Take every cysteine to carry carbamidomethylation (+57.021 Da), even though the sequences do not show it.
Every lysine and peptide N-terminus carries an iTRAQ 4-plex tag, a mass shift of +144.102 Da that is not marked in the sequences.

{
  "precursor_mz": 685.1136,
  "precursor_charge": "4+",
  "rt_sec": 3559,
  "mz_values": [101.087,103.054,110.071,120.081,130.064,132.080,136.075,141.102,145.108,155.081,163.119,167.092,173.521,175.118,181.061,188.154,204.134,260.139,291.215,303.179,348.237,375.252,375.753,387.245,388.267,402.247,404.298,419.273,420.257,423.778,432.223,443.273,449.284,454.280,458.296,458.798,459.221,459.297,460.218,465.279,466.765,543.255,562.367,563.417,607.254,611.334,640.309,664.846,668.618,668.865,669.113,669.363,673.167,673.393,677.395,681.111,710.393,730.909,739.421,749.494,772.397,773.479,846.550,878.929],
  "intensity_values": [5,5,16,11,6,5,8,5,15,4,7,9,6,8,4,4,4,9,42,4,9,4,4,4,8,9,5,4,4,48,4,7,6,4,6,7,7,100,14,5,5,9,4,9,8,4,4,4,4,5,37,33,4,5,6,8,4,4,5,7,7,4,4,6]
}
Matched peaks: 260.139 b1, 291.215 y1, 303.179 a2, 375.252 y3^2+, 402.247 int EK, 423.778 y4^2+, 432.223 a3, 459.297 y5^2+, 460.218 b3, 543.255 b4-CH4SO, 563.417 y2, 607.254 b4, 640.309 b5-CH4SO, 669.113 parent-CH4SO^4+, 669.363 parent-CH4SO^4+ iso1, 673.393 y9^2+, 730.909 y10^2+, 749.494 y3, 846.550 y4
Sequences that fit:
1. DAEM[Oxidation]PATEKDLAEDAPWKK, 0.99
PTMs: oxidation on M4
Molecular formula: C109[13C]12H193N27[15N]4O38S
Matched intensity: 57%
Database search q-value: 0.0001

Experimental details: organism=Homo sapiens. Sample details: material: brain vessel tissue; groups in itraq mix: control and three intracranial aneurysm subgroups (pooled). The peptides come from proteins digested with trypsin. Fragmentation by HCD; spectra measured on LTQ Orbitrap.